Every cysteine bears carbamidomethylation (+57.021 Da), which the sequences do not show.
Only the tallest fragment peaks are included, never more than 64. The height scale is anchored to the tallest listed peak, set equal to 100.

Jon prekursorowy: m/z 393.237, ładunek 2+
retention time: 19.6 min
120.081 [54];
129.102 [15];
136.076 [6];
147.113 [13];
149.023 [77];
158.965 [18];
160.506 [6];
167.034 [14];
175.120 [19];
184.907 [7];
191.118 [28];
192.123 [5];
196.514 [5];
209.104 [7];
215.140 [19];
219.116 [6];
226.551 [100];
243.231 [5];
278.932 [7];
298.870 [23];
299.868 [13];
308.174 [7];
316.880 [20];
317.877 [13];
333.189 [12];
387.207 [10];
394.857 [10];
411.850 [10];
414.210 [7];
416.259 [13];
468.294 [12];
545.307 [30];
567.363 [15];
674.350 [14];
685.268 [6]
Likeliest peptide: AFVAHLK
Match confidence: 0.80
Also possible: -
What each peak is: 147.11 y1; 468.29 y4; 567.36 y5; 219.12 b2; 129.10 y1-H2O; 191.12 a2; 308.17 int. VAH; 120.08 Imm-F; 192.12 a2 isotope

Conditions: Biological source: Fomitopsis pinicola. The protein sample was treated with trypsin for digestion. The experiment used Orbitrap Exploris 480 as its mass spectrometer.